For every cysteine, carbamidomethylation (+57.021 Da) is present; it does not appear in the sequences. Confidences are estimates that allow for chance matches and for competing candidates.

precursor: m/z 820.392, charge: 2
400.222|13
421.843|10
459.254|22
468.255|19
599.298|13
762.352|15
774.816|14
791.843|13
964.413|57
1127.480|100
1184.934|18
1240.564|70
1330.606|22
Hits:
1) TAVQLYSDYMSSFK	probable, 90%
Calculated monoisotopic mass: 1638.7600 Da
Intensity explained: 66%
Bond coverage: 4 of 13
Neutral mass: 1638.769 Da
What each peak is: 400.222 = b4; 762.352 = y6; 964.413 = y8; 1127.480 = y9; 1240.564 = y10

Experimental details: Sample source (organism): Arabidopsis thaliana. Sample details: strain: Col-0; time: 2.5 weeks growth; medium: soil, 16 hour photoperiod. The digestion used trypsin. The measurements were made on Q Exactive.